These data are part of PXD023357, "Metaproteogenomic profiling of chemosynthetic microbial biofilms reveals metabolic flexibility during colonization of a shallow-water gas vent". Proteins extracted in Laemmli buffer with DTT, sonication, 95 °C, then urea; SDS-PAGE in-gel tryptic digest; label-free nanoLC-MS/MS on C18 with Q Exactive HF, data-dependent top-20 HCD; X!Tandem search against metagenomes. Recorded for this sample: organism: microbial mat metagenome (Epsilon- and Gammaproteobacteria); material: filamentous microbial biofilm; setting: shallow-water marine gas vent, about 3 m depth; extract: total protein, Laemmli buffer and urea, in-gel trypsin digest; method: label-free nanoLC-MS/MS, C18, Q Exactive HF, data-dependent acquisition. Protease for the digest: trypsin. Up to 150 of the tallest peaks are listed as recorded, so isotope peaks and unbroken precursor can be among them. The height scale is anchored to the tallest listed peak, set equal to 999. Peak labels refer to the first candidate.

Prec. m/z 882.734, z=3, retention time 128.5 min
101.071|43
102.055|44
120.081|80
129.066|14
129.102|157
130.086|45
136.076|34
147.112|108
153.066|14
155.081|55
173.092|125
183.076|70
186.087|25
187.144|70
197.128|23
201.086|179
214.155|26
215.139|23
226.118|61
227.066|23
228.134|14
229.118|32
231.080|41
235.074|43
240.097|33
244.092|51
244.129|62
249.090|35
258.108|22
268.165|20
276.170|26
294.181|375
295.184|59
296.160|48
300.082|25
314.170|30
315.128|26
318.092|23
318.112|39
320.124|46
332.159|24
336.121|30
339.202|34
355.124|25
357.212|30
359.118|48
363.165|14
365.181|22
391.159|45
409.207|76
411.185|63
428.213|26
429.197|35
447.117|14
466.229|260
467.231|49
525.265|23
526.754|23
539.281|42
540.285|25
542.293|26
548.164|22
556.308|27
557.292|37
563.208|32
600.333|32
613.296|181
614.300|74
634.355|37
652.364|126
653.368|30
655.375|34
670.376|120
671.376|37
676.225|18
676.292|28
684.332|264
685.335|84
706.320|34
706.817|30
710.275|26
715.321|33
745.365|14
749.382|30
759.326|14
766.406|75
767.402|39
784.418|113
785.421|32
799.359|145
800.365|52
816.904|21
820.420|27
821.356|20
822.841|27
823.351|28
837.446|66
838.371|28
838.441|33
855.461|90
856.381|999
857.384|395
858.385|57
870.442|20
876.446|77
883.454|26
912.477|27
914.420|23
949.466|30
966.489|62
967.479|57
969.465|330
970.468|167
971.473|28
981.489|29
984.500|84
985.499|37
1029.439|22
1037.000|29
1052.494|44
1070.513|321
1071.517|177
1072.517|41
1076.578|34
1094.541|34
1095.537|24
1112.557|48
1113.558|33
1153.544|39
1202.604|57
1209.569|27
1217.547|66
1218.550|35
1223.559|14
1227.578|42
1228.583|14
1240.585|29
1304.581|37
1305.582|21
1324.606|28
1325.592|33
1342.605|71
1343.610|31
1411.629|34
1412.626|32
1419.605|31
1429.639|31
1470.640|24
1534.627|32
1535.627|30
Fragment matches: 147.112 = y1, 294.181 = y2, 409.207 = y3, 466.229 = y4, 613.296 = y5, 684.332 = y6, 799.359 = y7, 856.381 = y8, 969.465 = y9, 1070.513 = y10, 1217.547 = y11, 1304.581 = y12, 1419.605 = y13, 1534.627 = y14, 1223.559 = y22^2, 201.086 = b2, 314.170 = b3, 429.197 = b4, 557.292 = b5, 670.376 = b6, 784.418 = b7, 855.461 = b8, 984.500 = b9, 1112.557 = b10, 1227.578 = b11, 1342.605 = b12, 1429.639 = b13, 715.321 = b13^2, 129.102 = y1-H2O, 130.086 = y1-NH3, 276.170 = y2-H2O, 838.371 = y8-H2O, 1052.494 = y10-H2O, 526.754 = y10-H2O^2, 1153.544 = y11-CH4SO, 1240.585 = y12-CH4SO, 1470.640 = y14-CH4SO, 822.841 = y15-H2O^2, 183.076 = b2-H2O, 296.160 = b3-H2O, 411.185 = b4-H2O, 539.281 = b5-H2O, 652.364 = b6-H2O, 766.406 = b7-H2O, 837.446 = b8-H2O, 966.489 = b9-H2O, 967.479 = b9-NH3, 1094.541 = b10-H2O, 1209.569 = b11-H2O, 1324.606 = b12-H2O, 1325.592 = b12-NH3, 1411.629 = b13-H2O, 706.320 = b13-H2O^2, 102.055 = a1, 173.092 = a2, 186.087 = int(NA), 187.144 = int(TL-CO), 197.128 = int(TL-H2O), 215.139 = int(TL), 228.134 = int(LN), 229.118 = int(LD), 231.080 = int(M[Oxidation]T-H2O), 235.074 = int(SM[Oxidation]), 240.097 = int(EQ-H2O), 244.092 = int(QD), 244.129 = int(DK), 249.090 = int(M[Oxidation]T), 258.108 = int(EQ), 300.082 = int(DDS-H2O), 315.128 = int(NAE), 318.092 = int(DDS), 318.112 = int(SM[Oxidation]T-H2O), 320.124 = int(FGD), 336.121 = int(SM[Oxidation]T), 357.212 = int(LDK), 359.118 = int(QDD), 391.159 = int(GDAF), 428.213 = int(LNAE), 101.071 = immonium Q, 120.081 = immonium F, 295.184 = y2+i, 467.231 = y4+i, 540.285 = b5-H2O+i, 614.300 = y5+i, 653.368 = b6-H2O+i, 671.376 = b6+i, 685.335 = y6+i, 706.817 = b13-H2O^2+i, 767.402 = b7-H2O+i, 785.421 = b7+i, 800.365 = y7+i, 857.384 = y8+i, 858.385 = y8+2i, 970.468 = y9+i, 971.473 = y9+2i, 985.499 = b9+i, 1071.517 = y10+i, 1072.517 = y10+2i, 1095.537 = b10-H2O+i, 1113.558 = b10+i, 1218.550 = y11+i, 1228.583 = b11+i, 1305.582 = y12+i, 1343.610 = b12+i, 1412.626 = b13-H2O+i, 1535.627 = y14+i
Possible sequences:
* EALDKLNAEQDDSM[Oxidation]TLGDAFGDFK 99%
Mods: oxidation on M14
Monoisotopic mass: 2645.1803 Da
Explained intensity: 87%
Backbone bonds with an ion: 22 of 23
Precursor neutral mass: 2645.180 Da
Order not shown by the fragments: E1-A2